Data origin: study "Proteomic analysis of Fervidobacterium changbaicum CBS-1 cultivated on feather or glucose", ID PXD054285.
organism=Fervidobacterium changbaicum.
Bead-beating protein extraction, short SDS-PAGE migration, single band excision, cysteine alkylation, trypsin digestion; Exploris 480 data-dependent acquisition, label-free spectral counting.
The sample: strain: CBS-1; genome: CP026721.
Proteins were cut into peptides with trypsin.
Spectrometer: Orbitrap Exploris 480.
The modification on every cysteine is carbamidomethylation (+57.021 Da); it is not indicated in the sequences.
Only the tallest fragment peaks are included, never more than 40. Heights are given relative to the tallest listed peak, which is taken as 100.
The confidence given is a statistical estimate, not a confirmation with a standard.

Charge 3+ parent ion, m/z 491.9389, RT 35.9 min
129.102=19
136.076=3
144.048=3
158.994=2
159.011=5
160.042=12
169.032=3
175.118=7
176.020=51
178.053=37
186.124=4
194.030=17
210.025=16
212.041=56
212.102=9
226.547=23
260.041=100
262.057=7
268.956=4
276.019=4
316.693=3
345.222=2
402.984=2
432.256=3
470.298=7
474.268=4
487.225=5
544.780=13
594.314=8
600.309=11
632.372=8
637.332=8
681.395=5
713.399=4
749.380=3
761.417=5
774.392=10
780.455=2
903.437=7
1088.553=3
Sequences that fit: {"NRESILESLKER": "90%"}
Formula: C61H108N20O22
Theoretical neutral mass: 1472.7947 Da
Intensity explained: 9%
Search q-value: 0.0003
Fragment assignments: 175.118 [y_1+], 432.256 [y_3+], 632.372 [y_5+], 316.693 [y_5++], 761.417 [y_6+], 487.225 [b_4+], 600.309 [b_5+], 713.399 [b_6+]